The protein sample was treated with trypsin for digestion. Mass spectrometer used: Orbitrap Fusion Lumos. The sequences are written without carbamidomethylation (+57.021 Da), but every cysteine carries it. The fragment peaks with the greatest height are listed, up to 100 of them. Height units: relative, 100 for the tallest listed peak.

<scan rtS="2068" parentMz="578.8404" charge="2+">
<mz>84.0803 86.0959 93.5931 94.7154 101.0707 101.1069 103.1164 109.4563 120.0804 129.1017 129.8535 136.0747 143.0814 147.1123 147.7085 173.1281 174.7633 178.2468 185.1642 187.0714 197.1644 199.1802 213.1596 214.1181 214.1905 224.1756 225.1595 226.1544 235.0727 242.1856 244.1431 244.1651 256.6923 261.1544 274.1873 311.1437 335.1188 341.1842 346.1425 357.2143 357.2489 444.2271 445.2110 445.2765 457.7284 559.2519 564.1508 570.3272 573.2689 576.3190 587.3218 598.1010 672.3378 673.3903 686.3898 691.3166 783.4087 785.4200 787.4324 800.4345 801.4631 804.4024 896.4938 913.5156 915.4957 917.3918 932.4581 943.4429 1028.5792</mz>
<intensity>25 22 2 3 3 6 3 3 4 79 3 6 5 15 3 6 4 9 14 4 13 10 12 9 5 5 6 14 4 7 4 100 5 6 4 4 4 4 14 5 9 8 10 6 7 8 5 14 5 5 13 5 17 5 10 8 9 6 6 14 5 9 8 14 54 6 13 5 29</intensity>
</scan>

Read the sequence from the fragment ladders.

Precursor m/z 578.8404, charge 2+, neutral mass 1155.666 Da.

Here is the y series, read from the C-terminus and starting from water plus a proton (19.018):
y1 147.1123: +128.0945 = K
y2 244.1651: +97.0528 = P
y3 357.2489: +113.0838 = L/I
y 915.4957: +558.2468 = a gap of unknown composition
y 1028.5792: +113.0835 = L/I
Intact peptide (MH+) less the final y ion: 128.09 = K

b series, N-terminal end first, starting from the mass of a proton (1.007):
b2 242.1856: +241.1783 = perhaps K + L/I (order unknown)
b3 357.2143: +115.0287 = D
b5 587.3218: +230.1075 = perhaps E + T, or M + V (order unknown)
b6 686.3898: +99.0680 = V
b7 800.4345: +114.0447 = N
b8 913.5156: +113.0811 = L/I
MH+ less water exceeds the last b ion by 225.15, corresponding to perhaps K + P (order unknown)

The steps fix KLD[gap 230.1075]VNLPK, where a mass stands for residues that they leave open. Read L as L or I.

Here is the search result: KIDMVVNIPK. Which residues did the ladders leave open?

- MV: calculated 230.109, observed 230.1075
The peptide's calculated mass is 1155.669 Da.

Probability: 99%
Interpreted peaks: 84.0803: K-NH3 immonium; 86.0959: L/I immonium; 101.1069: a1; 129.1017: y1-H2O; 147.1123: y1; 214.1181: internal VN; 214.1905: a2; 224.1756: b2-H2O; 225.1595: b2-NH3; 226.1544: y2-H2O; 242.1856: b2; 244.1651: y2; 346.1425: internal DMV; 357.2143: b3; 357.2489: y3; 444.2271: internal MVVN; 445.2110: internal DMVV; 570.3272: precursor-NH3^2+; 587.3218: b5; 686.3898: b6; 783.4087: b7-NH3; 800.4345: b7; 896.4938: b8-NH3; 913.5156: b8; 915.4957: y8; 1028.5792: y9